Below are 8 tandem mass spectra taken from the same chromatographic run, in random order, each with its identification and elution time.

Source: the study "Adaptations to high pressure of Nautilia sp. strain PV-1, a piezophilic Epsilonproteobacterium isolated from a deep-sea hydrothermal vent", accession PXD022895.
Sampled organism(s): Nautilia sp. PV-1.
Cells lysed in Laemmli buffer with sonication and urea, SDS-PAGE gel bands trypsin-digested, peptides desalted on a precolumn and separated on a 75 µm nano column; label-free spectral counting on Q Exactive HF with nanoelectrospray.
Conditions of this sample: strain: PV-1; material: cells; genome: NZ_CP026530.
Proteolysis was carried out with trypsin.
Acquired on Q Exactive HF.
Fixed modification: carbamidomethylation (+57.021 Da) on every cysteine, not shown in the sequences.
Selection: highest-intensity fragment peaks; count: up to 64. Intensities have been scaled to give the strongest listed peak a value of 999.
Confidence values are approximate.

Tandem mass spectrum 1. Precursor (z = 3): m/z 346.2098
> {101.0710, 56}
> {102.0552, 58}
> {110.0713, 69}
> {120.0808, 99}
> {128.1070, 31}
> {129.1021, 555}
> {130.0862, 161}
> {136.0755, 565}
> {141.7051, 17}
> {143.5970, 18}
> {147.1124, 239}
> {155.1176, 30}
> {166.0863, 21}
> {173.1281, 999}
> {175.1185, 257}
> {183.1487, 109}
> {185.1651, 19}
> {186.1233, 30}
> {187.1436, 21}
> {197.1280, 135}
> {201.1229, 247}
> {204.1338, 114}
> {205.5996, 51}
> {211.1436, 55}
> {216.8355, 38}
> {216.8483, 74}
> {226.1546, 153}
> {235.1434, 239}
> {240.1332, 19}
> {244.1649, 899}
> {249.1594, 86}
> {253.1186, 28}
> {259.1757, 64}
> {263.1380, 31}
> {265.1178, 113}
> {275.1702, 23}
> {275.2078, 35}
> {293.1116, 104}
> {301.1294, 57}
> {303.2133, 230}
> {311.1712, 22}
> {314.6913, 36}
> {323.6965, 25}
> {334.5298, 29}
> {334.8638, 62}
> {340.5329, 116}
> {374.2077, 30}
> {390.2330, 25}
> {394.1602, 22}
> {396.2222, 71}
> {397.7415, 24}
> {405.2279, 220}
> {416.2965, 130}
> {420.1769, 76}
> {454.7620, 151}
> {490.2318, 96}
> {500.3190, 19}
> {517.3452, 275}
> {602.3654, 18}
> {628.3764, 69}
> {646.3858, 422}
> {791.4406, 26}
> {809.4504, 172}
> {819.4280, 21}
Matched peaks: 175.1185 is y1+ +R | 303.2133 is y2+ +K | 416.2965 is y3+ +L | 517.3452 is y4+ +T | 259.1757 is y4++ | 646.3858 is y5+ +E | 323.6965 is y5++ | 809.4504 is y6+ +Y | 405.2279 is y6++ | 454.7620 is y7++ +V | 143.5970 is y2-NH3++ | 500.3190 is y4-NH3+ | 628.3764 is y5-H2O+ | 314.6913 is y5-H2O++ | 791.4406 is y6-H2O+ | 396.2222 is y6-H2O++ | 211.1436 is b2-NH3+ | 374.2077 is b3-NH3+ | 340.5329 is precursor-NH3+++ | 394.1602 is int(YET) | 102.0552 is E immonium | 136.0755 is Y immonium
Rank 1: KVYETLKR (99%)
Eluted at 29.2 min

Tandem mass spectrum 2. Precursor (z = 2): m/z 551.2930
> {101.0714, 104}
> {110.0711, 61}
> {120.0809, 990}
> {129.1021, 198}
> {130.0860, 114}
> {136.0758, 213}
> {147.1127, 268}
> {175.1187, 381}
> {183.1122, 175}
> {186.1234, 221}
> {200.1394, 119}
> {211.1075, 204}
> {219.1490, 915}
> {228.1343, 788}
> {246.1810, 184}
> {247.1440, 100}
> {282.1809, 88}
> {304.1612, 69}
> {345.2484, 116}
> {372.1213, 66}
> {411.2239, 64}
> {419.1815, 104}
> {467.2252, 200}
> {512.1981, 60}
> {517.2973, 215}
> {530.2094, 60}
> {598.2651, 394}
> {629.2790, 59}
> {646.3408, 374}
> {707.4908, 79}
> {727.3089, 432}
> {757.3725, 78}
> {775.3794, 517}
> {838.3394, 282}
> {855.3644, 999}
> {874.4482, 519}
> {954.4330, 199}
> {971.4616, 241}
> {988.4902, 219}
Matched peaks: 147.1127 is y1+ +K | 246.1810 is y2+ +V | 345.2484 is y3+ +V | 517.2973 is y5+ +GD | 646.3408 is y6+ +E | 775.3794 is y7+ +E | 874.4482 is y8+ +V | 988.4902 is y9+ +N | 228.1343 is b2+ +IN | 129.1021 is y1-H2O+ | 130.0860 is y1-NH3+ | 757.3725 is y7-H2O+ | 971.4616 is y9-NH3+ | 211.1075 is b2-NH3+ | 200.1394 is a2+
Rank 1: INVEEGDVVK (99%)
Eluted at 57.5 min

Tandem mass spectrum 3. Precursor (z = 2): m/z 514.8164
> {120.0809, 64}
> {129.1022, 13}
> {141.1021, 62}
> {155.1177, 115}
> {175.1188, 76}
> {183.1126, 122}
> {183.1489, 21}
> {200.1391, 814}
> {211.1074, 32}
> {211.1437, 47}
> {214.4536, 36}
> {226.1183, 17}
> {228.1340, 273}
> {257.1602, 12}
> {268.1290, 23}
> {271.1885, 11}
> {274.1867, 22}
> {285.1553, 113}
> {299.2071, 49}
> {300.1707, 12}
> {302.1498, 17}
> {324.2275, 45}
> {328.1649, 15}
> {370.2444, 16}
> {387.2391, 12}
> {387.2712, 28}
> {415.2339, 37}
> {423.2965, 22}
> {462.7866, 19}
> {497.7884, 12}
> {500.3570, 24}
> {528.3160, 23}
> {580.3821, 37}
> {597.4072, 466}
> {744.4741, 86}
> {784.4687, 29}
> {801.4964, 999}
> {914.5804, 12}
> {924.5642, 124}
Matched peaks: 175.1188 is y1+ +R | 274.1867 is y2+ +V | 387.2712 is y3+ +I | 500.3570 is y4+ +L | 597.4072 is y5+ +P | 299.2071 is y5++ | 744.4741 is y6+ +F | 801.4964 is y7+ +G | 914.5804 is y8+ +I | 228.1340 is b2+ +NI | 285.1553 is b3+ +G | 370.2444 is y3-NH3+ | 580.3821 is y5-NH3+ | 784.4687 is y7-NH3+ | 211.1074 is b2-NH3+ | 268.1290 is b3-NH3+ | 200.1391 is a2+ | 257.1602 is a3+ | 183.1489 is int(PL-CO) | 211.1437 is int(PL) | 302.1498 is int(GFP) | 324.2275 is int(PLI) | 415.2339 is int(IGFP) | 423.2965 is int(PLIV) | 120.0809 is F immonium
Rank 1: NIGFPLIVR (99%)
Eluted at 133.5 min

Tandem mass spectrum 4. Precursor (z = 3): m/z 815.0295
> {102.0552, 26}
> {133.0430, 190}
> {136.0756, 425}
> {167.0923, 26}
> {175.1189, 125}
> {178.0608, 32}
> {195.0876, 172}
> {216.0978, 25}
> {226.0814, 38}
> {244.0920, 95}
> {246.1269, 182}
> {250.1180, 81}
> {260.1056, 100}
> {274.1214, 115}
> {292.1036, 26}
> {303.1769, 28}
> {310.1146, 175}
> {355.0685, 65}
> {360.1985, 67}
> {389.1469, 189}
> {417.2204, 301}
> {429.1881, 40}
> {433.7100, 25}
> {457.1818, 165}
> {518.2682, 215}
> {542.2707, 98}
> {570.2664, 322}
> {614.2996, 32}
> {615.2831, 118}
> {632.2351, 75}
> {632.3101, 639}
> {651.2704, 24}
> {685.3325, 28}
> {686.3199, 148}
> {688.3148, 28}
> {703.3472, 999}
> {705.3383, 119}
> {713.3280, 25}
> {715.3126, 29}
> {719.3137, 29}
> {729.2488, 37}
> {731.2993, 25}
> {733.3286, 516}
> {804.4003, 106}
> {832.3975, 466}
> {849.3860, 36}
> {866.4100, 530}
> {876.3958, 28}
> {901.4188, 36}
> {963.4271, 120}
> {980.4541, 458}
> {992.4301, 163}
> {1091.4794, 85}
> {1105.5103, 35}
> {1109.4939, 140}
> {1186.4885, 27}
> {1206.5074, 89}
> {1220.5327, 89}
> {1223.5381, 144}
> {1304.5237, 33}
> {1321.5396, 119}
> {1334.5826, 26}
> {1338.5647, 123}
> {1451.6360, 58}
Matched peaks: 175.1189 is y1+ +R | 303.1769 is y2+ +Q | 360.1985 is y3+ +G | 417.2204 is y4+ +G | 518.2682 is y5+ +T | 632.3101 is y6+ +N | 703.3472 is y7+ +A | 866.4100 is y8+ +Y | 433.7100 is y8++ | 980.4541 is y9+ +N | 1109.4939 is y10+ +E | 1223.5381 is y11+ +N | 1338.5647 is y12+ +D | 1451.6360 is y13+ +L | 195.0876 is b2+ +GH | 310.1146 is b3+ +D | 457.1818 is b4+ +F | 570.2664 is b5+ +L | 733.3286 is b6+ +Y | 832.3975 is b7+ +V | 992.4301 is b8+ +C | 1105.5103 is b9+ +L | 1220.5327 is b10+ +D | 1334.5826 is b11+ +N | 614.2996 is y6-H2O+ | 615.2831 is y6-NH3+ | 685.3325 is y7-H2O+ | 686.3199 is y7-NH3+ | 849.3860 is y8-NH3+ | 1091.4794 is y10-H2O+ | 1206.5074 is y11-NH3+ | 1321.5396 is y12-NH3+ | 292.1036 is b3-H2O+ | 715.3126 is b6-H2O+ | 167.0923 is a2+ | 429.1881 is a4+ | 542.2707 is a5+ | 705.3383 is a6+ | 804.4003 is a7+ | 216.0978 is int(NT) | 226.0814 is int(NE-H2O) | 244.0920 is int(NE) | 246.1269 is int(CL-CO) | 260.1056 is int(VC) | 274.1214 is int(CL) | 389.1469 is int(CLD) | 102.0552 is E immonium | 133.0430 is C(cam) immonium | 136.0756 is Y immonium
Rank 1: GHDFLYVCLDNENYANTGGQR (99%)
Eluted at 116.1 min

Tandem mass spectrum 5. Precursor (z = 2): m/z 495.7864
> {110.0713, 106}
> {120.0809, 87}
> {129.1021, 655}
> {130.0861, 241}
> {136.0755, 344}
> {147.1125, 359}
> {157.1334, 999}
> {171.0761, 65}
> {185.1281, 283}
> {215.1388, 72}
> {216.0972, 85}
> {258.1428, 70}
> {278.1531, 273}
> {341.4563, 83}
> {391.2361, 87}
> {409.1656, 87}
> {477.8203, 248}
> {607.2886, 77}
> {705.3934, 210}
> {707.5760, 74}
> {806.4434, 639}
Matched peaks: 147.1125 is y1+ +K | 278.1531 is y2+ +M | 391.2361 is y3+ +L | 705.3934 is y6+ +NSL | 806.4434 is y7+ +T | 185.1281 is b2+ +AL | 129.1021 is y1-H2O+ | 130.0861 is y1-NH3+ | 157.1334 is a2+ | 215.1388 is int(LT) | 216.0972 is int(TN)
Rank 1: ALTNSLLMK (99%)
Eluted at 88.7 min

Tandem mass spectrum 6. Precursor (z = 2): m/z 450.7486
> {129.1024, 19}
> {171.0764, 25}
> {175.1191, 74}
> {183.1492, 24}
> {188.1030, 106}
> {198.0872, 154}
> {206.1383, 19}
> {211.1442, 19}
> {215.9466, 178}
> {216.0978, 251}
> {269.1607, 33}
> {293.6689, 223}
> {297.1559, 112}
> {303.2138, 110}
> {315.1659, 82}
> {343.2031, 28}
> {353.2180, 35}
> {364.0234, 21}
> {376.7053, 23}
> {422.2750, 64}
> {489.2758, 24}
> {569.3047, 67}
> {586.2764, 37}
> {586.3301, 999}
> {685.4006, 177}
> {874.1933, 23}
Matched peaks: 175.1191 is y1+ +R | 303.2138 is y2+ +K | 489.2758 is y4+ +GE | 586.3301 is y5+ +P | 293.6689 is y5++ | 685.4006 is y6+ +V | 343.2031 is y6++ | 216.0978 is b2+ +NT | 315.1659 is b3+ +V | 569.3047 is y5-NH3+ | 198.0872 is b2-H2O+ | 297.1559 is b3-H2O+ | 188.1030 is a2+
Rank 1: NTVPGEKR (99%)
Eluted at 19.8 min

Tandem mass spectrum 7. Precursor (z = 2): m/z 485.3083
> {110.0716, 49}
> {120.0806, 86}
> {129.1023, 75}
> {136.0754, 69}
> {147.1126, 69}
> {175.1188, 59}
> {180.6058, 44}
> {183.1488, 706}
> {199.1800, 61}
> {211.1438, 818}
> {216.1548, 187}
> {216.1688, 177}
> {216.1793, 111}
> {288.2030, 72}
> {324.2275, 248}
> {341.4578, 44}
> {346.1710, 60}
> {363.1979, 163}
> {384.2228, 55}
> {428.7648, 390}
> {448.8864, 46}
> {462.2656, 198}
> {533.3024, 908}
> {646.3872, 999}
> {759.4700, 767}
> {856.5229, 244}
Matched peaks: 175.1188 is y1+ +R | 363.1979 is y3+ +TS | 462.2656 is y4+ +V | 533.3024 is y5+ +A | 646.3872 is y6+ +I | 759.4700 is y7+ +L | 856.5229 is y8+ +P | 428.7648 is y8++ | 211.1438 is b2+ +LP | 324.2275 is b3+ +L | 346.1710 is y3-NH3+ | 183.1488 is a2+
Rank 1: LPLIAVTSR (99%)
Eluted at 101.8 min

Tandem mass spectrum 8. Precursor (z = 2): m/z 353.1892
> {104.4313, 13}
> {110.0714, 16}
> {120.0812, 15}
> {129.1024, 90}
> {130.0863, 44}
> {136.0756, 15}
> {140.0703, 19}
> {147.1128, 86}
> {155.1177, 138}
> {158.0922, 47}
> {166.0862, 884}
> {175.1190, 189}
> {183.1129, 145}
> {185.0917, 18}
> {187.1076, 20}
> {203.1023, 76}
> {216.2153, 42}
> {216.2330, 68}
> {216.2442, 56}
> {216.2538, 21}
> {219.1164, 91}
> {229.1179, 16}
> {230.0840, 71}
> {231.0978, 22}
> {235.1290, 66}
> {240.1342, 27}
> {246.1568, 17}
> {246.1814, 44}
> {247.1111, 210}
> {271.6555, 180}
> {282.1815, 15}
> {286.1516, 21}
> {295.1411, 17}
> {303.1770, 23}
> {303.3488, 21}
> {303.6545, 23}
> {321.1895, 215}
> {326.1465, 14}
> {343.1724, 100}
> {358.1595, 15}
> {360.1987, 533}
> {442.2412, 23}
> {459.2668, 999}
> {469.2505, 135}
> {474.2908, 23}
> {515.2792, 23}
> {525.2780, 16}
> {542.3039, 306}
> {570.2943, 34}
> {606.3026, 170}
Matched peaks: 175.1190 is y1+ +R | 246.1568 is y2+ +A | 303.1770 is y3+ +G | 360.1987 is y4+ +G | 459.2668 is y5+ +V | 606.3026 is y6+ +M[+15.9949] | 303.6545 is y6++ | 247.1111 is b2+ +VM[+15.9949] | 158.0922 is y1-NH3+ | 286.1516 is y3-NH3+ | 343.1724 is y4-NH3+ | 442.2412 is y5-NH3+ | 542.3039 is y6-CH4SO+ | 271.6555 is y6-CH4SO++ | 295.1411 is y6-NH3++ | 183.1129 is b2-CH4SO+ | 282.1815 is b3-CH4SO+ | 219.1164 is a2+ | 321.1895 is precursor-CH4SO++
Rank 1: VM[+15.9949]VGGAR (99%)
Eluted at 25.6 min